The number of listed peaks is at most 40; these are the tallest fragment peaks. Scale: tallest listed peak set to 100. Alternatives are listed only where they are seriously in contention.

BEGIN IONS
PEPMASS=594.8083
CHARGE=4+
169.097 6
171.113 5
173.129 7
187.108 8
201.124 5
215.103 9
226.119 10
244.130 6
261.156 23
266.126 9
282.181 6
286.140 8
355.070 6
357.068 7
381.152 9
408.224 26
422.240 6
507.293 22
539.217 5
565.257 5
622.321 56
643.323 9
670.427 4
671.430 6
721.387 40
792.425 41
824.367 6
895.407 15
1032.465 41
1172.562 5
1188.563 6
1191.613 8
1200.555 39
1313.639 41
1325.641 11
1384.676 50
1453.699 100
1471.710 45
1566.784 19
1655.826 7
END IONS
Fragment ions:
261.156: y2 +NK
408.224: y3 +F
507.293: y4 +V
622.321: y5 +D
721.387: y6 +V
792.425: y7 +A
266.126: b3 +AGH
381.152: b4 +D
539.217: b6 +GT
824.367: b8 +WV
895.407: b9 +A
1032.465: b10 +H
565.257: b11^2 +P
1200.555: b12 +A
1313.639: b13 +L
1384.676: b14 +A
1471.710: b15 +S
1655.826: b17 +IA
244.130: y2-17
1453.699: b15-18
1566.784: b16-18
1172.562: a12
169.097: int. PA
171.113: int. VA
173.129: int. SI-28
187.108: int. VD-28
201.124: int. SI
215.103: int. VD
282.181: int. PAL
286.140: int. AVD
Best hit: AGHDGTWVAHPALASIAVDVFNK (almost certain)
Modifications: none
Formula: C108H162N30O31
Monoisotopic mass: 2375.2022 Da
Bond coverage: 17 of 22
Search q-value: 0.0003
Measured neutral mass: 2375.204 Da
Order not shown by the fragments: A1-H3, G5-T6, W7-V8, N22-K23

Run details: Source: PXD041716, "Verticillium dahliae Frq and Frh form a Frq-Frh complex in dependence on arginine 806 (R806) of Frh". The biological material was derived from Verticillium dahliae JR2. Conditions of this sample: strain: JR2; material: mycelium; medium: simulated xylem medium; time: 2 days; extract: GFP pull-down eluate. The proteins had been digested by trypsin. Recorded on Q Exactive HF. Processing: isotope clusters collapsed and converted to charge 1; other peaks left as measured.